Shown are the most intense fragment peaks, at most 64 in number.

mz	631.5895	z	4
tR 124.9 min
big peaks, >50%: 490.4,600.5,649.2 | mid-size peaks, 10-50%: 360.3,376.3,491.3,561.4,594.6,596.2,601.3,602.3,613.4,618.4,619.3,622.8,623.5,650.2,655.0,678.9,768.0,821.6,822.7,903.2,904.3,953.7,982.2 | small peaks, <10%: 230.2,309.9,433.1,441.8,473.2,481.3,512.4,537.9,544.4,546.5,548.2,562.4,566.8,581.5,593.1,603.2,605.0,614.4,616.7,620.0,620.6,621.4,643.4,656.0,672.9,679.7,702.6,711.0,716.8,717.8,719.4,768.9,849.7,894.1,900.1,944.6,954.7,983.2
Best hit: [TMT6plex]-ITHSPLTIC[Carbamidomethyl]FP[Oxidation]EYTGANK[TMT6plex]
Reliability: 0.50
Other candidates: [TMT6plex]-ITHSP[Oxidation]LTIC[Carbamidomethyl]FPEYTGANK[TMT6plex] (0.15); [TMT6plex]-ITH[Oxidation]SPLTIC[Carbamidomethyl]FPEYTGANK[TMT6plex] (0.05)
The site of the modification is ambiguous.
Precursor neutral mass: 2522.329 Da
Marked peaks for the first candidate: 490.4 y2, 600.5 y4-18, 821.6 b12^2+, 903.2 b13^2+, 618.4 y4, 376.3 y1, 953.7 b14^2+, 982.2 b15^2+, 561.4 y3, 619.3 y4 isotope, 491.3 y2 isotope, 360.3 y5^2+, 944.6 b14-18^2+, 719.4 y5, 581.5 b3, 544.4 y3-17, 562.4 y3 isotope

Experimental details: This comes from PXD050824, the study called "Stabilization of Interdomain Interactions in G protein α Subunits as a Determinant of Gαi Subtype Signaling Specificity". The sample originates from Homo sapiens. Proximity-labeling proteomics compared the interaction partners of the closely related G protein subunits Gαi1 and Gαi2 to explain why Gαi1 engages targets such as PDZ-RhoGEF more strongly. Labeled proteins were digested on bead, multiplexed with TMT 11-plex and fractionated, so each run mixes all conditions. Enzyme used for proteolysis: trypsin. Fragment spectra were generated by CID and measured on Orbitrap Fusion. Fragment tolerance: 0.5 m/z.